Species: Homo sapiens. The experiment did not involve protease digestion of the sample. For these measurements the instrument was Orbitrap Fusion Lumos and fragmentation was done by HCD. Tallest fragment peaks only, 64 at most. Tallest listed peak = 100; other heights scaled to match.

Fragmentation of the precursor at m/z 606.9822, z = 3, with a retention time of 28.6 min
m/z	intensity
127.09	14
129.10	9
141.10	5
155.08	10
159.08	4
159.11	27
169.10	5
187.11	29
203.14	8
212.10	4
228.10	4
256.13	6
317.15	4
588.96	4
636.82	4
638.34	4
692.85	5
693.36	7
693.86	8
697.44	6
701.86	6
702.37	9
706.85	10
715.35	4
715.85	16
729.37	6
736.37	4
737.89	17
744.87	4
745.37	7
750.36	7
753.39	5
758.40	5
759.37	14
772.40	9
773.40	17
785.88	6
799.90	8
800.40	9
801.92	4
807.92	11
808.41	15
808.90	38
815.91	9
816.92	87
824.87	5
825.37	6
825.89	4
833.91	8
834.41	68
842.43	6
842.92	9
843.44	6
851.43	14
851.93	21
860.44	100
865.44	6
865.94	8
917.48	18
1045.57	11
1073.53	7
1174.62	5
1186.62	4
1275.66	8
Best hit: VSSAAQTEKGGRTQSQLA (confident, 99%)
Mods: none
Intensity explained: 65%
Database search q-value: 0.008
Source protein: Glutaryl-CoA dehydrogenase, mitochondrial (GCDH, Q92947)
Location: 24-41
Protein's organism: Homo sapiens
Neutral mass: 1817.925 Da
Identified fragments: 203.14 [y2], 917.48 [y9], 1045.57 [y10], 1174.62 [y11], 1275.66 [y12], 638.34 [y12 2+], 702.37 [y13 2+], 737.89 [y14 2+], 773.40 [y15 2+], 816.92 [y16 2+], 860.44 [y17 2+], 187.11 [b2], 744.87 [b15 2+], 808.90 [b16 2+], 865.44 [b17 2+], 843.44 [y8-NH3], 693.36 [y13-H2O 2+], 693.86 [y13-NH3 2+], 729.37 [y14-NH3 2+], 807.92 [y16-H2O 2+], 808.41 [y16-NH3 2+], 851.43 [y17-H2O 2+], 851.93 [y17-NH3 2+], 169.10 [b2-H2O], 256.13 [b3-H2O], 692.85 [b14-NH3 2+], 799.90 [b16-H2O 2+], 159.11 [a2], 159.08 [SA internal], 317.15 [TQS internal], 800.40 [b16-H2O 2+ M+1], 865.94 [b17 2+ M+1]